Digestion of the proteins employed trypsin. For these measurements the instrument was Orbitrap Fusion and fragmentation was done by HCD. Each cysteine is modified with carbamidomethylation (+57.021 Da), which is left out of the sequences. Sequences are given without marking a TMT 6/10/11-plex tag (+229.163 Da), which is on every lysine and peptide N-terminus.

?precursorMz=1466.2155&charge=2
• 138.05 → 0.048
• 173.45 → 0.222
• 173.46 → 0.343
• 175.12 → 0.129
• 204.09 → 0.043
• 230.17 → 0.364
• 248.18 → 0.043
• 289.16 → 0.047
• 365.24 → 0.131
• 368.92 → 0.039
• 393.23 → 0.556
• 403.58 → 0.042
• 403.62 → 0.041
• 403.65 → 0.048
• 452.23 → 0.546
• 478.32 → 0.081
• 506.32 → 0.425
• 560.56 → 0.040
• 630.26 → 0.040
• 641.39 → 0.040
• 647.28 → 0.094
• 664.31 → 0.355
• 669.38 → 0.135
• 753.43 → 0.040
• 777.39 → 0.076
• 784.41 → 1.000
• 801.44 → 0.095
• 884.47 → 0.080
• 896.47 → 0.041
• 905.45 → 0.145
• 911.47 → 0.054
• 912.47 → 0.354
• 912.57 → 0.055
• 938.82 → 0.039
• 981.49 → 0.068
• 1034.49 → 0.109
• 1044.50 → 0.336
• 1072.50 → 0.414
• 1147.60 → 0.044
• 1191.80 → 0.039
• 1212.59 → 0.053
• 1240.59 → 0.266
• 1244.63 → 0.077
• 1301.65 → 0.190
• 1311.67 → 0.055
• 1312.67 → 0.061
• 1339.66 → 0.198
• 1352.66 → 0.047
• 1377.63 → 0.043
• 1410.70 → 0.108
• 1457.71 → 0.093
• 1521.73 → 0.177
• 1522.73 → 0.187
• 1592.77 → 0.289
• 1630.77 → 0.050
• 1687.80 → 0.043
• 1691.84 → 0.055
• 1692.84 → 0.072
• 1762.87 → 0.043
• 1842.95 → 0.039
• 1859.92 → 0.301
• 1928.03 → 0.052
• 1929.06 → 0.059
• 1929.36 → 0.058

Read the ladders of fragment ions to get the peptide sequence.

The neutral mass of the precursor (m/z 1466.2155, 2+) is 2930.416 Da.

y ladder, read from the C-terminal end, beginning with water plus a proton (19.018):
y1 175.12: +156.10 = R
y2 289.16: +114.04 = N
y3 452.23: +163.07 = Y
y5 664.31: +212.08 = possibly D + P
y6 777.39: +113.08 = L/I
y7 905.45: +128.06 = Q
y8 1034.49: +129.04 = E
y10 1244.63: +210.14 = possibly L/I + P
y11 1301.65: +57.02 = G
y13 1521.73: +220.08 = possibly G + Y
y14 1592.77: +71.04 = A
y15 1691.84: +99.07 = V
y16 1762.87: +71.03 = A
y17 1859.92: +97.05 = P
From the end of the y ladder to the whole peptide (MH+): 1071.50 = a gap that this step does not resolve

Start at 1.007 (a proton) and follow the b series from the N-terminus:
b1 393.23: +392.22 = Y with the terminal +229.16
b2 506.32: +113.09 = L/I
b3 669.38: +163.06 = Y
b4 784.41: +115.03 = D
b5 912.47: +128.06 = Q
b6 1072.50: +160.03 = C(+57.02)
b8 1240.59: +168.09 = possibly A + P
b9 1339.66: +99.07 = V
b10 1410.70: +71.04 = A
b12 1630.77: +220.07 = possibly G + Y
b13 1687.80: +57.03 = G

The steps fix YLYDQCPAVA(220.07 Da)G(210.14 Da)EQL(212.08 Da)YNR, where a mass stands for residues that they leave open. L is written for L/I.

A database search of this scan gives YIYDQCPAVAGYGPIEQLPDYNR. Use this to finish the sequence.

Gap 220.07 -> GY (220.085)
Gap 210.14 -> PI (210.137)
Gap 212.08 -> PD (212.080)
Calculated mass 2930.411 Da; observed 2930.416 Da.

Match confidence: secure, 99%
Peak assignments:
| m/z | ion |
|---|---|
| 175.12 | y1 |
| 230.17 | intact tag |
| 289.16 | y2 |
| 365.24 | a1 |
| 393.23 | b1 |
| 452.23 | y3 |
| 478.32 | a2 |
| 506.32 | b2 |
| 641.39 | a3 |
| 647.28 | y5-NH3 |
| 664.31 | y5 |
| 669.38 | b3 |
| 777.39 | y6 |
| 784.41 | b4 |
| 884.47 | a5 |
| 905.45 | y7 |
| 912.47 | b5 |
| 1034.49 | y8 |
| 1044.50 | a6 |
| 1072.50 | b6 |
| 1212.59 | a8 |
| 1240.59 | b8 |
| 1244.63 | y10 |
| 1301.65 | y11 |
| 1339.66 | b9 |
| 1410.70 | b10 |
| 1457.71 | prec-NH3 2+ |
| 1521.73 | y13 |
| 1522.73 | y13 isotope |
| 1592.77 | y14 |
| 1630.77 | b12 |
| 1687.80 | b13 |
| 1691.84 | y15 |
| 1692.84 | y15 isotope |
| 1762.87 | y16 |
| 1859.92 | y17 |